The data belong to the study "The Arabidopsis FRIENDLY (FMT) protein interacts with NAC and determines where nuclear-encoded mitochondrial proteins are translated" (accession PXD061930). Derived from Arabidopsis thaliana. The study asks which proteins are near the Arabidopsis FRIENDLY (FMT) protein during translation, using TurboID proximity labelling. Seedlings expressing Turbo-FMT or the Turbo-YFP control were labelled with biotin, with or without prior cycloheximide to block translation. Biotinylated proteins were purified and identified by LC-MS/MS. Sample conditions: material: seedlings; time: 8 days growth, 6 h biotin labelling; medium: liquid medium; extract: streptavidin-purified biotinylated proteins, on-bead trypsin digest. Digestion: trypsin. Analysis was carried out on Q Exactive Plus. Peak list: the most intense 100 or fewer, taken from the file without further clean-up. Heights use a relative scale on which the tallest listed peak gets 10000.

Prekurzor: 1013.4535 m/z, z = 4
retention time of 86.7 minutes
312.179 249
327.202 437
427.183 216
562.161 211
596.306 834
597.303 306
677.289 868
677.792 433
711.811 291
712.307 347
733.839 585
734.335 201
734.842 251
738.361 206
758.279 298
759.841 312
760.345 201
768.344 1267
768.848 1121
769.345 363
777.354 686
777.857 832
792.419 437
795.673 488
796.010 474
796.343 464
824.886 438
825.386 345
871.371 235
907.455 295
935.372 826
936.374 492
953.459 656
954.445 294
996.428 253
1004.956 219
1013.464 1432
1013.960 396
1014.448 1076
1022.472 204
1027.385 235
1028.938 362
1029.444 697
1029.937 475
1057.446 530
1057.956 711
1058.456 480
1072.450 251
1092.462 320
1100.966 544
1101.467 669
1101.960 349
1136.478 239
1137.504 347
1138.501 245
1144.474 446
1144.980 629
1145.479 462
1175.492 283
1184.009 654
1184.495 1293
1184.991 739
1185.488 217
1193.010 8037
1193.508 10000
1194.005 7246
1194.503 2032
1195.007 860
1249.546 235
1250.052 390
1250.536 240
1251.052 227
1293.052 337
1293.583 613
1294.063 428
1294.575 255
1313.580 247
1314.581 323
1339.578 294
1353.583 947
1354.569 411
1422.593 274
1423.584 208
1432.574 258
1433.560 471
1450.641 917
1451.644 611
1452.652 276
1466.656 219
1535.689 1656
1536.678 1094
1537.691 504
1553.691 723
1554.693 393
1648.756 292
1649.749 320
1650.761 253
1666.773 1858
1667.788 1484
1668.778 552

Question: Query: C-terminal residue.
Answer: Arginine, R.

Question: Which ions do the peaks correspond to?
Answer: y2 at 312.179; b3 at 327.202; int(DPVD) at 427.183; b6 at 596.306; b13^2 at 677.289; b13^2 isotope at 677.792; b14^2 at 733.839; b14^2 isotope at 734.335; b14^2 2nd isotope at 734.842; y6 at 738.361; b15-H2O^2 at 768.344; b15-H2O^2 isotope at 768.848; b15-H2O^2 2nd isotope at 769.345; b15^2 at 777.354; b15^2 isotope at 777.857; b8 at 792.419; y23^3 at 795.673; y23^3 isotope at 796.010; y23^3 2nd isotope at 796.343; b16-H2O^2 at 824.886; b16-H2O^2 isotope at 825.386; b9 at 907.455; y8 at 953.459; b10 at 1022.472; y19^2 at 1028.938; y19^2 isotope at 1029.444; y20^2 at 1057.446; y20^2 isotope at 1057.956; y20^2 2nd isotope at 1058.456; y21-NH3^2 at 1092.462; y21^2 at 1100.966; y21^2 isotope at 1101.467; y21^2 2nd isotope at 1101.960; b11 at 1137.504; b11 isotope at 1138.501; y22^2 at 1144.474; y22^2 isotope at 1144.980; y22^2 2nd isotope at 1145.479; y23-H2O^2 at 1184.009; y23-NH3^2 at 1184.495; y23-NH3^2 isotope at 1184.991; y23-NH3^2 2nd isotope at 1185.488; y23^2 at 1193.010; y23^2 isotope at 1193.508; y23^2 2nd isotope at 1194.005; y23^2 3rd isotope at 1194.503; y24^2 at 1249.546; y24^2 isotope at 1250.052; y25^2 at 1293.052; y12 at 1313.580; y12 isotope at 1314.581; b13 at 1353.583; y13 at 1450.641; y13 isotope at 1451.644; y13 2nd isotope at 1452.652; b14 at 1466.656; b15-H2O at 1535.689; b15 at 1553.691; b15 isotope at 1554.693; b16-H2O at 1648.756; b16-H2O isotope at 1649.749; b16-H2O 2nd isotope at 1650.761; b16 at 1666.773; b16 isotope at 1667.788; b16 2nd isotope at 1668.778

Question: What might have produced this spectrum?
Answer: KPTPGDPVDDDTDLSIPSSGPSGSYDHSASDTNTTSHHR (0.99)

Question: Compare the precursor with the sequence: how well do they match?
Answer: The calculated m/z is 1013.4510, so the error is +2.5 ppm.